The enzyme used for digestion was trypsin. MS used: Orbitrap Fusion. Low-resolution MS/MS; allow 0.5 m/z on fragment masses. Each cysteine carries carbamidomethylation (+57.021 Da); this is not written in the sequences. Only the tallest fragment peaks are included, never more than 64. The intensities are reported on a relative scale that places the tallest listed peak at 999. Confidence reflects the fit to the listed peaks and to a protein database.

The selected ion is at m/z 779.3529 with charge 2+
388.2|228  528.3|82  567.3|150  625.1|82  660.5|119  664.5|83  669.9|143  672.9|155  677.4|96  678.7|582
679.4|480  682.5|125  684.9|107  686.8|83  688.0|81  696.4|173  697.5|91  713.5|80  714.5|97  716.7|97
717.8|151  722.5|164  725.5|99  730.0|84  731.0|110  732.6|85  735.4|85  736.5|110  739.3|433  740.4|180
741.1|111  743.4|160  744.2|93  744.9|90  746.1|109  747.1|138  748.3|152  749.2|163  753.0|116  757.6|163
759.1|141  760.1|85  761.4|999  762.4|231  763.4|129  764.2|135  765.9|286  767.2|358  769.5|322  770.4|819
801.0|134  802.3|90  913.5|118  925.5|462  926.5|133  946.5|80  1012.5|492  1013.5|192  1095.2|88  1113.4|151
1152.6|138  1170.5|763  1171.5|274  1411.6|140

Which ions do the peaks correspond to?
[(567.3, "y5"), (739.3, "y7 +GD"), (925.5, "y8 +W"), (1012.5, "y9 +S"), (1113.4, "y10 +T"), (1170.5, "y11 +G"), (678.7, "y12^2 +W"), (722.5, "y13^2 +S"), (388.2, "b3 +NSW"), (1411.6, "b13"), (1152.6, "y11-18"), (802.3, "b7-17"), (770.4, "parent-18^2"), (740.4, "y7 M+1"), (926.5, "y8 M+1"), (1013.5, "y9 M+1"), (1171.5, "y11 M+1")]

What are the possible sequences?
NSWGTSWGDSGYIK (confidence 0.99)

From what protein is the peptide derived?
Uncharacterized protein (KP509_24G080600, A0A8T2RWH5), residues 331 to 344.

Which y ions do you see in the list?
y5, y7, y8, y9, y10, y11, y12 and y13.